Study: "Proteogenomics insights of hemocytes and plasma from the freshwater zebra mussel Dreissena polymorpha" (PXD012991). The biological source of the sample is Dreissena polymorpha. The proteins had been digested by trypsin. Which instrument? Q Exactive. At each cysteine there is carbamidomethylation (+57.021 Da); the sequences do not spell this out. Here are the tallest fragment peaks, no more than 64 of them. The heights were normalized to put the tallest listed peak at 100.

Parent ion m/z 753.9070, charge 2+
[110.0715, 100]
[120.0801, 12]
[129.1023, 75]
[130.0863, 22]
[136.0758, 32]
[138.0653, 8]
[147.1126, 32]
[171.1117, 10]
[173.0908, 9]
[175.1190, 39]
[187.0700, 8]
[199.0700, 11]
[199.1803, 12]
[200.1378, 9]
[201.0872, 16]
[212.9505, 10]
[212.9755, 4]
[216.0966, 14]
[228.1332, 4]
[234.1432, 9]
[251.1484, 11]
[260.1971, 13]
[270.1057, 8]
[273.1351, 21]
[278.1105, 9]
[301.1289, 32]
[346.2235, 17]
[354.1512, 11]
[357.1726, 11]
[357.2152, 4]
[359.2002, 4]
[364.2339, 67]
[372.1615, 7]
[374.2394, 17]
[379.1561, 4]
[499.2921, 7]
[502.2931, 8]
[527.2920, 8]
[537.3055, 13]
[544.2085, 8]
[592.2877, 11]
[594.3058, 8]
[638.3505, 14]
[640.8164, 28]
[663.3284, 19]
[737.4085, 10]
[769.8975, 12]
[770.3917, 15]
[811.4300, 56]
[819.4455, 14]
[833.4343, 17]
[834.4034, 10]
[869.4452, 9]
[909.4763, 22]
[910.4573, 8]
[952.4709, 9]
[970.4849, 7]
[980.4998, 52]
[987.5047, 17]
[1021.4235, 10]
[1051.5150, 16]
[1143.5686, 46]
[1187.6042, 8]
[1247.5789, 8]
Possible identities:
#1 LLHYAGDVTYNIK (0.90)
Mods: none | Monoisotopic mass: 1505.7878 Da | Explained intensity: 61% | Bond coverage: 10 of 12 | Protein match: Uncharacterized protein (DPMN_013757, A0A9D4S3Y4) | Order taken from the database: G6-D7
Marked peaks: 110.0715 immonium H; 129.1023 y1-H2O; 130.0863 y1-NH3; 136.0758 immonium Y; 147.1126 y1; 199.1803 a2; 200.1378 int(NI-CO); 228.1332 int(NI); 251.1484 int(LH); 260.1971 y2; 273.1351 int(HY-CO); 301.1289 int(HY); 346.2235 b3-H2O; 357.2152 y3-NH3; 364.2339 b3; 374.2394 y3; 527.2920 b4; 537.3055 y4; 638.3505 y5; 640.8164 y11++; 737.4085 y6; 770.3917 b7; 869.4452 b8; 909.4763 y8; 952.4709 b9-H2O; 970.4849 b9; 980.4998 y9; 1143.5686 y10